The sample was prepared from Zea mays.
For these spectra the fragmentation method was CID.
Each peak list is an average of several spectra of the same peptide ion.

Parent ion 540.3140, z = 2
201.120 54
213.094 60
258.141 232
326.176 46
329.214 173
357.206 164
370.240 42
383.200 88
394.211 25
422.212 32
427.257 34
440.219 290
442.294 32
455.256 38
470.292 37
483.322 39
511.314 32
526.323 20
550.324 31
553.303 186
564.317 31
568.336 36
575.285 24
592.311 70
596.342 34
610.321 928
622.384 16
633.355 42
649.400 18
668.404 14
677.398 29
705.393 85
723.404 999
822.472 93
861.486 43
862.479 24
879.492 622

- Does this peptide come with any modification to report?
  No, there is none to report.

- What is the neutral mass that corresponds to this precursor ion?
  1078.613 Da, where the mass equals 2 times (m/z − 1.00728).

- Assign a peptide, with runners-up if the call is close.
  SLGVIGLGGLGH
P(correct): 0.99
Lower-ranked matches: none

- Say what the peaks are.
  201.120 [b2], 213.094 [y2], 258.141 [b3], 326.176 [y3], 329.214 [a4], 357.206 [b4], 383.200 [y4], 440.219 [y5], 442.294 [a5], 470.292 [b5], 553.303 [y6], 610.321 [y7], 622.384 [b7-18], 723.404 [y8], 822.472 [y9], 879.492 [y10]

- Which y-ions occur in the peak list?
  y2, y3, y4, y5, y6, y7, y8, y9 and y10.

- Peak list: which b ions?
  b2, b3, b4 and b5.

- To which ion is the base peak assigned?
  m/z 723.404 = y8; the last 8 residues (IGLGGLGH), charge 1+.

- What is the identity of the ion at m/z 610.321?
  The peak at m/z 610.321 belongs to y7, i.e. the last 7 residues (GLGGLGH), charge 1+.